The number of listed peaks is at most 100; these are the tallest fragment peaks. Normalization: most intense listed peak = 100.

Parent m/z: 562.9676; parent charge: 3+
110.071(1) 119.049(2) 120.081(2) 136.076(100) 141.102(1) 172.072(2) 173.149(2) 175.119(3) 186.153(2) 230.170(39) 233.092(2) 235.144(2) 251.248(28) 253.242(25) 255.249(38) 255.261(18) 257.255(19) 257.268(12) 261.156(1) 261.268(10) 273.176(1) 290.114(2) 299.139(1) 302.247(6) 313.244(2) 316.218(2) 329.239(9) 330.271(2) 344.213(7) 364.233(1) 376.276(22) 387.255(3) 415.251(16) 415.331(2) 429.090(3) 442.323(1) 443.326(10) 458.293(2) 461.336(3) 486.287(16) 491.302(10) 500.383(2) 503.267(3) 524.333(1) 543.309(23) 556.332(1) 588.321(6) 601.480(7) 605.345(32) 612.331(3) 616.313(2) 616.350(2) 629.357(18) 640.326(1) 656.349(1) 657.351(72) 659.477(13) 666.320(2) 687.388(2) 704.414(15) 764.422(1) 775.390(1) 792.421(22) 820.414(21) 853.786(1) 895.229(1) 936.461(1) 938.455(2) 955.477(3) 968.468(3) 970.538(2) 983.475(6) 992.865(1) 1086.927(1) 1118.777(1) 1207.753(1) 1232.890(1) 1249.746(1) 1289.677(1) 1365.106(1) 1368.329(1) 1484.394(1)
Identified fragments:
136.076  imm Y
172.072  internal GN
230.170  whole tag
316.218  a1
344.213  b1
376.276  y1
387.255  a2
415.251  b2
458.293  a3
486.287  b3
491.302  y2
543.309  b4
588.321  y3-NH3
605.345  y3
629.357  a5
640.326  b5-NH3
657.351  b5
687.388  y4-NH3
704.414  y4
792.421  a6
820.414  b6
955.477  a7
983.475  b7
Proposed sequence: [TMT6plex]-NAAGNYYVNDK[TMT6plex] [very strong, 99%]
Modifications: a TMT 6/10/11-plex tag on the N-terminus and a TMT 6/10/11-plex tag on K11 | Share of listed intensity explained: 62% | Bond coverage: 10 of 10 | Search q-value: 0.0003

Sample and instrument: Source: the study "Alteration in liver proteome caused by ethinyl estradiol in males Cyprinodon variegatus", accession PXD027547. Origin (species): Cyprinodon variegatus. Experimental condition: run type: fraction series; material: liver; sex: male; TMT mix: 5 ethinyl estradiol 100 ng/L pools and 5 solvent control (DMSO) pools; time: 7 days exposure. The peptides result from digestion with trypsin. MS instrument: LTQ Orbitrap Elite.